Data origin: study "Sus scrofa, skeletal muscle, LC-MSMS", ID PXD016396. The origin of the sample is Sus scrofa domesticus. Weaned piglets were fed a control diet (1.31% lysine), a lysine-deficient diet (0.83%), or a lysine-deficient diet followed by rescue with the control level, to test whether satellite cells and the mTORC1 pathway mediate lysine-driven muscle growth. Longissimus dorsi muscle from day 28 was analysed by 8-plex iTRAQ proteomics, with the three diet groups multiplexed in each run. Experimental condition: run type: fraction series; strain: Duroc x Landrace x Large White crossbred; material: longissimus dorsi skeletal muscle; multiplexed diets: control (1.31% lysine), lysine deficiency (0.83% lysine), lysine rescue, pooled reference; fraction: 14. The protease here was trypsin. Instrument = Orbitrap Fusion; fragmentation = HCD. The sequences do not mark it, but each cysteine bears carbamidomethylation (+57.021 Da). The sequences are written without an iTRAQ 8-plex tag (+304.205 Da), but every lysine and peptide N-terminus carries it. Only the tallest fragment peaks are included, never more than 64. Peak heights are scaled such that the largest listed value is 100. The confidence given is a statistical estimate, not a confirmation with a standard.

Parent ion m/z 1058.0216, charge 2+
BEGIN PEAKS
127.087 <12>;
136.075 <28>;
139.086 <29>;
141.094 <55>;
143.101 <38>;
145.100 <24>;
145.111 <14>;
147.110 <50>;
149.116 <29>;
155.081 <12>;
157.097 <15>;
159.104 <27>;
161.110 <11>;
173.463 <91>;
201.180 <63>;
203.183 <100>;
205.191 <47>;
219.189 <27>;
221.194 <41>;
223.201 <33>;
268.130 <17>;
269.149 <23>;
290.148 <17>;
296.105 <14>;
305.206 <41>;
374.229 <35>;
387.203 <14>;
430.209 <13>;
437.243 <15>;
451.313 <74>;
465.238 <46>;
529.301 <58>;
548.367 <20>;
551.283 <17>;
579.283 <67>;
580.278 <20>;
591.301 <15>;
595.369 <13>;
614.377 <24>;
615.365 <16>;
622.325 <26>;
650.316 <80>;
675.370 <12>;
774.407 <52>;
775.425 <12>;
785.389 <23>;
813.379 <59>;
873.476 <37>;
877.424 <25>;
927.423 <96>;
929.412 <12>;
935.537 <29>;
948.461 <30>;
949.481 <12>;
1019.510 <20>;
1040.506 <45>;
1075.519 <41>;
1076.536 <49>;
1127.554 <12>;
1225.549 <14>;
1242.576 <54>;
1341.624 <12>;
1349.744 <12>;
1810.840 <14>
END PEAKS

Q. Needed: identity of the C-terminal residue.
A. It is lysine (K).

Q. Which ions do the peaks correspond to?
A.
927.423: b5
650.316: b3
451.313: y1
579.283: b2
813.379: b4
1242.576: b8
774.407: y3
465.238: b1
1040.506: b6
1075.519: y6
873.476: y4
136.075: imm(Y)
622.325: a3
614.377: y2
785.389: a4
551.283: a2
437.243: a1
1225.549: b8-NH3
1341.624: b9
1127.554: b7

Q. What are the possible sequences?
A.
- CNAYNISDVCYK (confident)

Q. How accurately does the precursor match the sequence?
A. theoretical_mz=1058.0266; error=-4.7 ppm.

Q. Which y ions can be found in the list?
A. y1, y2, y3, y4 and y6.

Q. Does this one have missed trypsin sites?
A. Zero missed sites.